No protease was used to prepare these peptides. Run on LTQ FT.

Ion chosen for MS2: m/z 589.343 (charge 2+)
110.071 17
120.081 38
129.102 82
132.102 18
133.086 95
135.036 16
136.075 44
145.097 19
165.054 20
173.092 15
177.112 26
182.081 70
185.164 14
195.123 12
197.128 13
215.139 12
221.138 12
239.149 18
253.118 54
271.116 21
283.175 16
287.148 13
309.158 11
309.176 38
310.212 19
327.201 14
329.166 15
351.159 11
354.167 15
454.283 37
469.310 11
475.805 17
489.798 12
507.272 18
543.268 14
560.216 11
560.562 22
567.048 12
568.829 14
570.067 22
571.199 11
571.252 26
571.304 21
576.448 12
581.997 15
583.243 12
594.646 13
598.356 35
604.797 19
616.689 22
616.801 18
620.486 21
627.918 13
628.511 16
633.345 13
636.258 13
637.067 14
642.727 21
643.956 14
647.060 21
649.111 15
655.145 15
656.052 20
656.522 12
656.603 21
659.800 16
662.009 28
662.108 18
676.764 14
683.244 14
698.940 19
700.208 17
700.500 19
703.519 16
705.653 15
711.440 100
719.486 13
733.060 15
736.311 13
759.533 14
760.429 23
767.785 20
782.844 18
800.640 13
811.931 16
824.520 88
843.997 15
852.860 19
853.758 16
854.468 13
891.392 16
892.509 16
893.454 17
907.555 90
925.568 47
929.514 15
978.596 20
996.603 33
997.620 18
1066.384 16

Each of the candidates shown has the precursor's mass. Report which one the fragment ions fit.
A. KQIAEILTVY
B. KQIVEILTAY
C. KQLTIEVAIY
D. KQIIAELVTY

B
Matched b and y ion counts: 2 for A, 9 for B, 2 for C and 2 for D.

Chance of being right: 0.99
Matched peaks:
- 711.440: b6
- 907.555: b8-H2O
- 824.520: b7
- 182.081: y1
- 253.118: y2
- 925.568: b8
- 136.075: immonium Y
- 454.283: b8-H2O^2
- 598.356: b5
- 996.603: b9
- 978.596: b9-H2O
- 239.149: b2-H2O
- 354.167: y3
- 489.798: b9-H2O^2
- 469.310: b4